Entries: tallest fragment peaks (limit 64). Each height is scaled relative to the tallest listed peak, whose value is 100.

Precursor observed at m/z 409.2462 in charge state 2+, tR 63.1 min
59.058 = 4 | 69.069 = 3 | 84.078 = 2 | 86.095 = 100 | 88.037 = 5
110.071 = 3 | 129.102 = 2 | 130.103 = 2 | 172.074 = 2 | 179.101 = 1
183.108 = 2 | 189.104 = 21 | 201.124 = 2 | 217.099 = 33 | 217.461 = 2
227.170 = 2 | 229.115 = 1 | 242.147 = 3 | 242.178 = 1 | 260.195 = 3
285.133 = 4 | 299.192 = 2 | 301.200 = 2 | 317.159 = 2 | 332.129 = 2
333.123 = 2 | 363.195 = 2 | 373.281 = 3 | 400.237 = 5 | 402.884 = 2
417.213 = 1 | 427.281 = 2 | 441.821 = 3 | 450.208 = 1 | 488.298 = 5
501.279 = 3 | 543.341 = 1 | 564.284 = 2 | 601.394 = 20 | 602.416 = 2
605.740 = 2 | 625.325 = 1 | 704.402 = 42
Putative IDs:
- ICLDILK (confidence 0.70)
Precursor neutral mass: 816.478 Da
Assignments:
59.058 = 4 [n/a] | 69.069 = 3 [n/a] | 84.078 = 2 [n/a] | 86.095 = 100 [Imm-L/I] | 88.037 = 5 [n/a]
110.071 = 3 [n/a] | 129.102 = 2 [y1-H2O] | 130.103 = 2 [n/a] | 172.074 = 2 [n/a] | 179.101 = 1 [n/a]
183.108 = 2 [n/a] | 189.104 = 21 [a2] | 201.124 = 2 [n/a] | 217.099 = 33 [b2] | 217.461 = 2 [n/a]
227.170 = 2 [n/a] | 229.115 = 1 [n/a] | 242.147 = 3 [n/a] | 242.178 = 1 [n/a] | 260.195 = 3 [y2]
285.133 = 4 [n/a] | 299.192 = 2 [n/a] | 301.200 = 2 [y5 2+] | 317.159 = 2 [n/a] | 332.129 = 2 [internal CLD]
333.123 = 2 [n/a] | 363.195 = 2 [n/a] | 373.281 = 3 [y3] | 400.237 = 5 [precursor-H2O 2+] | 402.884 = 2 [n/a]
417.213 = 1 [n/a] | 427.281 = 2 [n/a] | 441.821 = 3 [n/a] | 450.208 = 1 [n/a] | 488.298 = 5 [n/a]
501.279 = 3 [n/a] | 543.341 = 1 [n/a] | 564.284 = 2 [n/a] | 601.394 = 20 [y5] | 602.416 = 2 [n/a]
605.740 = 2 [n/a] | 625.325 = 1 [n/a] | 704.402 = 42 [y6]

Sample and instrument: Sample source (organism): Morus alba. The sample: material: suspension culture cells; extract: total protein, phenol extraction, tryptic digest. The peptides result from digestion with trypsin. Acquisition: CID on 6550 iFunnel Q-TOF LC/MS.